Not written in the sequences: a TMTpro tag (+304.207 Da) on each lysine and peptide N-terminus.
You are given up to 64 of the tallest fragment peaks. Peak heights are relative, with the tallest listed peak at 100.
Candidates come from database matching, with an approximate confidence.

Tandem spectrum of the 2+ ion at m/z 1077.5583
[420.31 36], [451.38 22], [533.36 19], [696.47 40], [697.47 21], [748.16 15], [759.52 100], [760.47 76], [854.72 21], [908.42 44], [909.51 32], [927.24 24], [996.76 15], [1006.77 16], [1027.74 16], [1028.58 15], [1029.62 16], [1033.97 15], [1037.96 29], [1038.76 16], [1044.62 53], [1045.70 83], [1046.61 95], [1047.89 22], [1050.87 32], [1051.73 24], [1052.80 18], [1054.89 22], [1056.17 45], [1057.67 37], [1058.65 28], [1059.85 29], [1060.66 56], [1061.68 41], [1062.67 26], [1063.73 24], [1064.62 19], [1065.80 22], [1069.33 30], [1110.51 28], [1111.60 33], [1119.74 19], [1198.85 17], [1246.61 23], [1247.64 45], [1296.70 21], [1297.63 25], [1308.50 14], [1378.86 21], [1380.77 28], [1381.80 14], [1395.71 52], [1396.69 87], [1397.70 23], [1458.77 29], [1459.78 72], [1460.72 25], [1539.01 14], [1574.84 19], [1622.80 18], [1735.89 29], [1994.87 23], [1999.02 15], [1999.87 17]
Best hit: DLYPDSDWVPPPPPVR [0.90]
Mods: only the fixed ones
Chemical formula: C95[13C]7H149N21[15N]2O28
Monoisotopic mass: 2153.1118 Da
Mass error: -4.5 ppm
Intensity explained: 26%
Precursor neutral mass: 2153.102 Da
Stretches of unproven order: P4-D5, S6-D7, P10-R16
Fragment ions:
[420.31 36] b1, [451.38 22] y4-NH3, [533.36 19] b2, [696.47 40] b3, [697.47 21] b3 M+1, [748.16 15] n/a, [759.52 100] y7, [760.47 76] n/a, [854.72 21] n/a, [908.42 44] b5, [909.51 32] b5 M+1, [927.24 24] n/a, [996.76 15] n/a, [1006.77 16] n/a, [1027.74 16] n/a, [1028.58 15] n/a, [1029.62 16] n/a, [1033.97 15] n/a, [1037.96 29] n/a, [1038.76 16] n/a, [1044.62 53] y9, [1045.70 83] n/a, [1046.61 95] n/a, [1047.89 22] n/a, [1050.87 32] n/a, [1051.73 24] n/a, [1052.80 18] n/a, [1054.89 22] n/a, [1056.17 45] n/a, [1057.67 37] n/a, [1058.65 28] n/a, [1059.85 29] n/a, [1060.66 56] n/a, [1061.68 41] n/a, [1062.67 26] n/a, [1063.73 24] n/a, [1064.62 19] n/a, [1065.80 22] n/a, [1069.33 30] n/a, [1110.51 28] b7, [1111.60 33] n/a, [1119.74 19] n/a, [1198.85 17] n/a, [1246.61 23] y11, [1247.64 45] n/a, [1296.70 21] b8, [1297.63 25] n/a, [1308.50 14] n/a, [1378.86 21] n/a, [1380.77 28] n/a, [1381.80 14] n/a, [1395.71 52] b9, [1396.69 87] n/a, [1397.70 23] n/a, [1458.77 29] y13, [1459.78 72] n/a, [1460.72 25] n/a, [1539.01 14] n/a, [1574.84 19] n/a, [1622.80 18] n/a, [1735.89 29] n/a, [1994.87 23] n/a, [1999.02 15] n/a, [1999.87 17] n/a

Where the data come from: Sample species: Homo sapiens. Conditions of this sample: strain: HEK293T; material: cultured cells; extract: AHA-labelled newly synthesized proteins, streptavidin enrichment. Proteins were subjected to digestion with trypsin. Recorded with CID fragmentation (instrument: Orbitrap Fusion Lumos). MS2 resolution: low (0.5 m/z tolerance).